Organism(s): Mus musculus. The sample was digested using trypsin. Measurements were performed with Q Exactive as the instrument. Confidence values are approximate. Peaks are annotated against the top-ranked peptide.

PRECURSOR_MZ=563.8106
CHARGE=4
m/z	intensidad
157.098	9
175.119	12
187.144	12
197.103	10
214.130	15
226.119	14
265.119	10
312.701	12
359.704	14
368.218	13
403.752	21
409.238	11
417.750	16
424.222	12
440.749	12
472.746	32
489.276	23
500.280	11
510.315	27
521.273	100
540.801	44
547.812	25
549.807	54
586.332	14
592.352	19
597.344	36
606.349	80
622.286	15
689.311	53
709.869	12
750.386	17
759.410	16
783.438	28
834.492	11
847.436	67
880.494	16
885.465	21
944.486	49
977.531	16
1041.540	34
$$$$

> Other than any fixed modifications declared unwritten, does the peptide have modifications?
Yes, this peptide carries oxidation on M18.

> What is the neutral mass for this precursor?
2251.213 Da [(m/z − 1.00728) × 4].

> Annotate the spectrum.
197.10,b2-NH3
214.13,b2
226.12,int. PQ
265.12,int. YT
359.70,b7-NH3++
368.22,b7++
409.24,b8-NH3++
417.75,b8++
424.22,y7++
440.75,y8-CH4SO++
472.75,y8++
489.28,y9-CH4SO++
510.32,b5
521.27,y9++
540.80,b10-H2O++
547.81,prec-CH4SO++++
549.81,b10++
597.34,b11-H2O++
606.35,b11++
622.29,y5
709.87,y12++
750.39,y6
759.41,y13++
783.44,y7-CH4SO
834.49,b8
847.44,y7
880.49,b16++
944.49,y8
1041.54,y9

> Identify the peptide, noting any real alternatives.
GRPKAPQVYTIPPPKEQM(+15.99)AK - 99%

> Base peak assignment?
m/z 521.273 is y9++: the last 9 residues (PPPKEQMAK), charge 2+.

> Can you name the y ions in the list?
y5, y6, y7, y8, y9, y12 and y13.